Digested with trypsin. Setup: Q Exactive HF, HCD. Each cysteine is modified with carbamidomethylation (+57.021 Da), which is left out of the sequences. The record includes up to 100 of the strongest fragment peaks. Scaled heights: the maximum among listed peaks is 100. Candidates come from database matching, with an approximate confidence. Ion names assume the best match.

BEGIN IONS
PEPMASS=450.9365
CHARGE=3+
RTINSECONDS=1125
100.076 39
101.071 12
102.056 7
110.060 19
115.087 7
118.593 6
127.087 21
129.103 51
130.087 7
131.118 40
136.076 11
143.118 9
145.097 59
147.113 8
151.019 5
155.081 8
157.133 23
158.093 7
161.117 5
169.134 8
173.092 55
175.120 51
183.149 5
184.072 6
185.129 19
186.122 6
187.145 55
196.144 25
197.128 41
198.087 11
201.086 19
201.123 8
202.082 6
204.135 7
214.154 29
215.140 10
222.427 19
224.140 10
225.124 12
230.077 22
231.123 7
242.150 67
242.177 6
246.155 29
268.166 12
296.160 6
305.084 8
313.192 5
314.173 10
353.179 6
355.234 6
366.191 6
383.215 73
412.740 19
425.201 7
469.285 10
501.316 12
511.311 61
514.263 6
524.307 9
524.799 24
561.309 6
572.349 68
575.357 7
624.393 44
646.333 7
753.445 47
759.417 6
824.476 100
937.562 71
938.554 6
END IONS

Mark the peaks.
  824.476 y7
  383.215 y3
  937.562 y8
  242.150 internal LQ
  511.311 y4
  145.097 a2
  187.145 internal TL-CO
  173.092 b2
  175.120 y1
  753.445 y6
  624.393 y5
  197.128 internal TL-H2O
  214.154 internal LQ-CO
  246.155 y2
  524.799 y9-NH3(2+)
  157.133 internal LA-CO
  201.086 internal AE
  185.129 internal LA
  412.740 y7(2+)
  268.166 b3-H2O
  101.071 imm Q
  215.140 internal TL
  314.173 internal LAE
  469.285 y8(2+)
  524.307 y9-H2O(2+)
  155.081 b2-H2O
  102.056 imm E
  158.093 y1-NH3
  296.160 internal LAE-H2O
  355.234 internal LQL
  366.191 y3-NH3

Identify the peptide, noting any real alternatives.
{"ATLQLAEIKHAR": 0.99}

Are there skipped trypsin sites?
Yes; the enzyme missed 1, after K9.